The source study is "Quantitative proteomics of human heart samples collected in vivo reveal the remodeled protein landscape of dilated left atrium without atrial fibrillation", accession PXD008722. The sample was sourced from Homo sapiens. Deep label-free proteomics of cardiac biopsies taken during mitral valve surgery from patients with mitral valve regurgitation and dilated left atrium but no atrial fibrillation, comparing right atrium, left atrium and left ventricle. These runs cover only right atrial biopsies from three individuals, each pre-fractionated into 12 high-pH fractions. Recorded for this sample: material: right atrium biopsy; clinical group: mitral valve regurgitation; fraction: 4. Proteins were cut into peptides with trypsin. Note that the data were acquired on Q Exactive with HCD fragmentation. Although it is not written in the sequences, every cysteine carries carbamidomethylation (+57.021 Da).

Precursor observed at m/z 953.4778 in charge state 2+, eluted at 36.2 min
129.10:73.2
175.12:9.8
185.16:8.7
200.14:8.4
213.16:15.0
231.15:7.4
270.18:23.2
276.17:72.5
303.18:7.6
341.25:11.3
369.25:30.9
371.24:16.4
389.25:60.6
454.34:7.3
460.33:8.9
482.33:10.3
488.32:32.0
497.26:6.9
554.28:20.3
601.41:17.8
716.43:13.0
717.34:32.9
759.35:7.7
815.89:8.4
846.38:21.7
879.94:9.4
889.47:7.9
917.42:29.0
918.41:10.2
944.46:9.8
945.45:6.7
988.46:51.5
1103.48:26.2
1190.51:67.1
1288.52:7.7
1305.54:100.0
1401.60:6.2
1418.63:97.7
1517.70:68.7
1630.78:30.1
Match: FKIVLDSDAAEYGGHQR
Match confidence: confident, 99%
Modifications: none
Calculated monoisotopic mass: 1904.9381 Da
Bond coverage: 15 of 16
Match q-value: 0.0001
Species: Homo sapiens
Precursor neutral mass: 1904.941 Da
Assignments:
1305.54	y12
1418.63	y13
276.17	b2
1517.70	y14
1190.51	y11
389.25	b3
988.46	y9
717.34	y6
488.32	b4
1630.78	y15
917.42	y8
1103.48	y10
846.38	y7
554.28	y5
601.41	b5
371.24	b3-H2O
213.16	int(IV)
716.43	b6
341.25	int(KIV)
944.46	prec-H2O 2+
175.12	y1
879.94	y16 2+
460.33	a4
185.16	int(IV-CO)
815.89	y15 2+
1288.52	y12-NH3
759.35	y14 2+
303.18	y2
454.34	int(KIVL)
497.26	y4
1401.60	y13-NH3